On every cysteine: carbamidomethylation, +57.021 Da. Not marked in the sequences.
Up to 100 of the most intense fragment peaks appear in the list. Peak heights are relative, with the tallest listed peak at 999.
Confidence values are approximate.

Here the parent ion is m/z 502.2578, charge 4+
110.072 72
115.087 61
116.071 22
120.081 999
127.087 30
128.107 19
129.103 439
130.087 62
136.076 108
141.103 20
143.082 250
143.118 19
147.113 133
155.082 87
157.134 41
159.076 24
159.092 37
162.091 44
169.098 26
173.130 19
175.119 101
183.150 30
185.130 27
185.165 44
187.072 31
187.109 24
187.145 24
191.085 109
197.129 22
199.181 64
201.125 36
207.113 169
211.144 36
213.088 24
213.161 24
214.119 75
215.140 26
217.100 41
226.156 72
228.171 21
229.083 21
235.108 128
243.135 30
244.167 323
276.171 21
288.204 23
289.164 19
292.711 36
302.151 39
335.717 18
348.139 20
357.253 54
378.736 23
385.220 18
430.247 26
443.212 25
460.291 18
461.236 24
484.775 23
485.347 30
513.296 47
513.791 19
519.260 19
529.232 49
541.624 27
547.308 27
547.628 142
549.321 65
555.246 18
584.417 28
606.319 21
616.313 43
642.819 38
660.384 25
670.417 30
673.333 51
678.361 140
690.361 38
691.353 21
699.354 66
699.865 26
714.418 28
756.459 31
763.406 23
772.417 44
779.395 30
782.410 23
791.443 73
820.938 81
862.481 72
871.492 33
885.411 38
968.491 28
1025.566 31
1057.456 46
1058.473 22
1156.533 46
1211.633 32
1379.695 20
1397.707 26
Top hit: FSMPGFKGEGPDGDVKLPK 0.99
PTMs: none
Calculated monoisotopic mass: 2004.9979 Da
Precursor error: +2.1 ppm
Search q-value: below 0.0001
Protein match: Neuroblast differentiation-associated protein AHNAK (AHNAK, Q09666)
Location: 2646-2664
Organism: Homo sapiens
Precursor neutral mass: 2005.002 Da
Stretches of unproven order: F1-S2, G5-K7, G8-E9, G13-D14
Labelled peaks: imm. F at 120.08, y1-H2O at 129.10, y2 at 244.17, a2 at 207.11, y16³⁺ at 547.63, y1 at 147.11, b2 at 235.11, int PG at 155.08, y16²⁺ at 820.94, y2-H2O at 226.16, y1-NH3 at 130.09, y3 at 357.25, y15²⁺ at 772.42, int PGFKGE at 616.31, b2-H2O at 217.10, int PGF at 302.15, y5²⁺ at 292.71, int LP at 211.14, y8 at 871.49, y12 at 1211.63, int GE at 187.07, y10 at 1025.57, y7 at 756.46, int PG-CO at 127.09, int LP-CO at 183.15, y4 at 485.35, y5 at 584.42, int PGFK at 430.25, int GE-CO at 159.08, int PD at 213.09, y7²⁺ at 378.74, y9²⁺ at 484.78, y15-H2O²⁺ at 763.41, int FK at 276.17, y12²⁺ at 606.32, int VK at 228.17, b3-H2O at 348.14

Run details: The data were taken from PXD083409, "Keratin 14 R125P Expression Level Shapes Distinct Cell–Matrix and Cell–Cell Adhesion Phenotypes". This one is from Homo sapiens. Conditions of this sample: material: integrin adhesion complexes from keratinocytes; time: 72 h culture; extract: DTBP-crosslinked integrin adhesion complex isolation, in-gel trypsin digestion. Enzyme used for proteolysis: trypsin. Acquired on Q Exactive HF.